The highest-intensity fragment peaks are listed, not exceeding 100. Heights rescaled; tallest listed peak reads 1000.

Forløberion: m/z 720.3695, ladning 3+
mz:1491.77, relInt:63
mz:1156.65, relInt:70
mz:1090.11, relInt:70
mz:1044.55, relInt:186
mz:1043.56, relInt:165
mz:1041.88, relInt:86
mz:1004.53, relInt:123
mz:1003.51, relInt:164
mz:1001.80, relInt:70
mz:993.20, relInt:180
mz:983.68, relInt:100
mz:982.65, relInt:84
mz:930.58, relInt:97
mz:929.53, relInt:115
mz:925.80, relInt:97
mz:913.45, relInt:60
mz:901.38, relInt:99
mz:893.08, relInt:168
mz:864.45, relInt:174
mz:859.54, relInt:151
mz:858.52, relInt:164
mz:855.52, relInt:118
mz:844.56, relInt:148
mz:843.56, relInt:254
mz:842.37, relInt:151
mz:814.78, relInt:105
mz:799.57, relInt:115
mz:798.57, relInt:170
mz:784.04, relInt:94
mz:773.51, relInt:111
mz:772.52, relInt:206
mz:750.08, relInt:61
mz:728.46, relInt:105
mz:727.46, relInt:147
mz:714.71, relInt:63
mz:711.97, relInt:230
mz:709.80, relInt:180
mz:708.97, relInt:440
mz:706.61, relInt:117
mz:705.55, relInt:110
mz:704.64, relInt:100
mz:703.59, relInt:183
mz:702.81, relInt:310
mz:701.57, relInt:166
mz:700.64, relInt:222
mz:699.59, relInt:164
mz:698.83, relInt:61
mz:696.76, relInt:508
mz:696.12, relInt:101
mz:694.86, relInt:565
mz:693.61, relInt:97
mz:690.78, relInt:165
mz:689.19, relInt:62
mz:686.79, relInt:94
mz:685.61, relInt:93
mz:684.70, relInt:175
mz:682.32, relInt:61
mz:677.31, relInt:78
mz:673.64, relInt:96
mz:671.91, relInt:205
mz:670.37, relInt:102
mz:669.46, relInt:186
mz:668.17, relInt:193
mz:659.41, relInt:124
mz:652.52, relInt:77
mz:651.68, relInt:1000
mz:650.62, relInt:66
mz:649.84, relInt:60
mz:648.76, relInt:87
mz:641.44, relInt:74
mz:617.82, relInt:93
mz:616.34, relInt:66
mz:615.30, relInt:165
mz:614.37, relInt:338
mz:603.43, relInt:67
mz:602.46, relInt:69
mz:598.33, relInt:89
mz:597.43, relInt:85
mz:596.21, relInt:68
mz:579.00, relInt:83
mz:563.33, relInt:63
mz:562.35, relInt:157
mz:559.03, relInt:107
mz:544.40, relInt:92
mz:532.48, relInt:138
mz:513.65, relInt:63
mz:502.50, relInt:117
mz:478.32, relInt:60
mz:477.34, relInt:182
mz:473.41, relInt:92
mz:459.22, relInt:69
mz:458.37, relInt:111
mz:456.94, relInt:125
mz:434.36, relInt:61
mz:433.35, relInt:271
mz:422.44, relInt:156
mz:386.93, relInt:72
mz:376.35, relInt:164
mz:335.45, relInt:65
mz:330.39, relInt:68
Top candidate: [+229.1629]-SGTSPLAC[+57.0215]LNAMLHTNSR
Chance of being right: 0.99
Alternative assignments: nothing close
PTMs: a TMT 6/10/11-plex tag on the N-terminus and carbamidomethylation on C8
Calculated monoisotopic mass: 2158.0826 Da
Explained intensity: 31%
Backbone bonds with an ion: 13 of 17
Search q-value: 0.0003
Neutral mass: 2158.087 Da
Residues whose order the peaks leave open: S1-S4, N16-S17
Peak assignments: 376.35 is y3, 477.34 is y4, 478.32 is y4 isotope, 544.40 is b4-18, 559.03 is b9^2+, 562.35 is b4, 563.33 is b4 isotope, 579.00 is y10^2+, 614.37 is y5, 615.30 is y5 isotope, 641.44 is b5-18, 651.68 is b11^2+, 659.41 is b5, 714.71 is parent-18^3+, 727.46 is y6, 772.52 is b6, 843.56 is b7, 844.56 is b7 isotope, 858.52 is y7, 929.53 is y8, 993.20 is b17^2+, 1003.51 is b8, 1004.53 is b8 isotope, 1043.56 is y9, 1156.65 is y10

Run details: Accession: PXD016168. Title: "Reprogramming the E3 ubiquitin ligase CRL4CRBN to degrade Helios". Taxon: Homo sapiens. Experimental condition: run type: fraction series; strain: Jurkat; material: cells; health: T-cell acute lymphoblastic leukemia cell line; time: 4 hours; tmt channels: vehicle (DMSO) x3, ALV1 1 µM, ALV2 1 µM; fraction: 23. Protein digestion was performed with trypsin. Which instrument and fragmentation? Orbitrap Fusion Lumos and CID. Fragment masses are of low resolution, good to about 0.5 m/z.